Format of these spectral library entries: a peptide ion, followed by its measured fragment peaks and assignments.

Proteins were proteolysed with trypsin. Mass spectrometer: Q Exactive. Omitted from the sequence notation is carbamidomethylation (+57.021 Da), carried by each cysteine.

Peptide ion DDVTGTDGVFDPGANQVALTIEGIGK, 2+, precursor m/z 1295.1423
204.134(10) "y2",
231.061(3) "b2",
269.090(3),
302.897(3),
330.130(3) "b3",
340.162(3) "internal-PGAN",
374.240(11) "y4",
375.151(5) "internal-TGTD",
385.522(12),
385.550(4),
431.180(5) "b4",
468.220(5) "internal-PGANQ",
470.188(3) "b5-H2O",
503.284(8) "y5",
513.231(3),
531.242(5),
567.289(7) "internal-PGANQV",
616.370(4) "y6",
638.325(5),
717.415(16) "y7",
743.285(8) "b8-H2O",
753.347(3),
761.294(3) "b8",
775.325(3),
830.499(8) "y8",
834.442(3),
860.368(3) "b9",
901.536(20) "y9",
1000.596(9) "y10",
1031.553(3),
1034.681(4),
1450.796(4) "y15-NH3",
1467.816(100) "y15",
1541.956(10),
1542.208(16),
1582.830(12),
1729.911(5) "y17",
1730.894(10),
2013.220(4),
2541.209(5)
How sure: 99%

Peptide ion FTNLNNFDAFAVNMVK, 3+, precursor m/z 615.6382
103.053(6),
120.081(100) "immonium F",
129.102(2) "y1-H2O",
130.086(3) "y1-NH3",
136.075(1),
147.112(5) "y1",
159.091(2),
171.112(3) "internal-AV",
176.106(4),
191.117(3) "internal-AF-CO",
200.139(3) "internal-NL-CO",
214.118(5) "internal-VN",
219.112(5) "internal-AF",
221.127(4) "a2",
228.133(2) "internal-NL",
229.092(3) "internal-NN",
231.112(2) "b2-H2O",
246.090(3) "internal-NM",
246.180(5) "y2",
249.123(2) "b2",
262.118(1) "internal-NF",
263.101(2) "internal-FD",
285.155(8) "internal-AVN",
334.138(3) "internal-FDA",
345.156(11) "b3-H2O",
363.164(5) "b3",
377.218(3) "y3",
416.195(4) "internal-AVNM",
435.182(2),
448.253(2) "a4",
476.248(2) "b4",
491.265(6) "y4",
590.338(7) "y5",
661.366(12) "y6",
663.345(2),
687.304(2) "b6-NH3",
704.335(1) "b6",
808.435(5) "y7",
879.475(3) "y8",
994.503(2) "y9"
How sure: 99%

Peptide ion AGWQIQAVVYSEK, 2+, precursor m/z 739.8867
110.072(17),
120.081(20),
129.103(28) "y1-H2O",
136.076(46) "immonium Y",
147.113(19) "y1",
159.092(100) "immonium W",
175.119(16),
235.108(20),
237.124(11),
244.109(16) "internal-GW",
258.145(14) "y2-H2O",
263.103(17),
298.119(18),
315.146(59) "b3",
332.173(16),
363.188(25) "y3",
373.166(20),
412.183(12),
432.186(14),
443.204(22) "b4",
526.251(54) "y4",
561.318(20),
625.320(44) "y5",
678.359(45),
724.386(62) "y6",
795.426(52) "y7",
837.362(16),
845.354(20),
853.423(14),
863.365(35),
905.475(12) "y8-H2O",
906.462(36) "y8-NH3",
923.485(58) "y8",
967.464(52),
974.429(19),
1026.428(69),
1036.569(71) "y9",
1080.555(35),
1147.602(21) "y10-NH3",
1164.623(18) "y10"
How sure: 99%

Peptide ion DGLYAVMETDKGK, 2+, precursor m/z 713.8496
110.072(9),
129.103(19) "y1-H2O",
136.076(35) "immonium Y",
173.056(6) "b2",
199.125(6),
204.135(12) "y2",
207.113(9) "internal-YA-CO",
215.140(6),
235.108(15) "internal-YA",
249.161(6),
258.145(25) "a3",
261.090(9) "internal-ME",
286.140(58) "b3",
312.156(6),
314.219(5) "y3-H2O",
332.230(26) "y3",
334.177(11) "internal-GLY",
431.196(5) "b4-H2O",
447.257(12) "y4",
449.204(10) "b4",
477.165(10) "internal-METD",
487.252(7),
492.246(14) "a5",
520.241(14) "b5",
548.305(29) "y5",
576.236(5),
591.240(7),
659.338(9) "y6-H2O",
662.283(7),
677.348(25) "y6",
790.378(8) "y7-H2O",
808.388(100) "y7",
889.442(8) "y8-H2O",
907.458(85) "y8",
960.485(9) "y9-H2O",
978.494(94) "y9",
1039.444(6),
1123.550(5) "y10-H2O",
1141.558(61) "y10",
1251.542(9)
How sure: 99%